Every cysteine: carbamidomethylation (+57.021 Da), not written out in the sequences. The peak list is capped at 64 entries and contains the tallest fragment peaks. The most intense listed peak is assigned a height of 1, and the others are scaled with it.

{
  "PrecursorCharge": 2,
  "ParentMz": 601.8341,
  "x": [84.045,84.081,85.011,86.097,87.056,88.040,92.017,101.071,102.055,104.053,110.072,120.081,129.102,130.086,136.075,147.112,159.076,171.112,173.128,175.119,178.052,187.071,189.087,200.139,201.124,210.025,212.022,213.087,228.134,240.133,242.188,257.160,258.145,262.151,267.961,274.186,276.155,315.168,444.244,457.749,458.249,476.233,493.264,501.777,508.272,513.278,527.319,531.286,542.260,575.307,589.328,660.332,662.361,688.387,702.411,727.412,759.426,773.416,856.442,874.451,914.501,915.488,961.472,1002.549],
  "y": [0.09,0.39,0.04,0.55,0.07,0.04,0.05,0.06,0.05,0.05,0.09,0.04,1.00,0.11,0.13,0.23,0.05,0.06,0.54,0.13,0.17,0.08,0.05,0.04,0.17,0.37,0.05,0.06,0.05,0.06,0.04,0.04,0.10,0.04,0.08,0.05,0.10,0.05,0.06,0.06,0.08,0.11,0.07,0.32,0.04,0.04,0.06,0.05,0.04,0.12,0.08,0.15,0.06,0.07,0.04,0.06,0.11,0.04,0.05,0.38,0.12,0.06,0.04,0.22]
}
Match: SIKDALVAEEK
Confidence: almost certain, 99%
Elemental formula: C52H91N13O19; Monoisotopic mass: 1201.6554 Da; Matched intensity: 65%; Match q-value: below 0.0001; Neutral mass: 1201.654 Da
Peaks accounted for:
m/z 147.112: y1+
m/z 276.155: y2+
m/z 476.233: y4+
m/z 575.307: y5+
m/z 688.387: y6+
m/z 759.426: y7+
m/z 874.451: y8+
m/z 1002.549: y9+
m/z 501.777: y9++
m/z 201.124: b2+
m/z 444.244: b4+
m/z 258.145: b5++
m/z 129.102: y1-H2O+
m/z 130.086: y1-NH3+
m/z 856.442: y8-H2O+
m/z 493.264: y9-NH3++
m/z 173.128: a2+
m/z 159.076: int DA-CO
m/z 171.112: int VA
m/z 187.071: int DA
m/z 242.188: int IK
m/z 315.168: int KDA
m/z 84.045: imm E-H2O
m/z 84.081: imm K-NH3
m/z 86.097: imm L/I
m/z 88.040: imm D
m/z 102.055: imm E

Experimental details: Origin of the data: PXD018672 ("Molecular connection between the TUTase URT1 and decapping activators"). Taxonomy: Arabidopsis thaliana. Proteolysis was carried out with trypsin.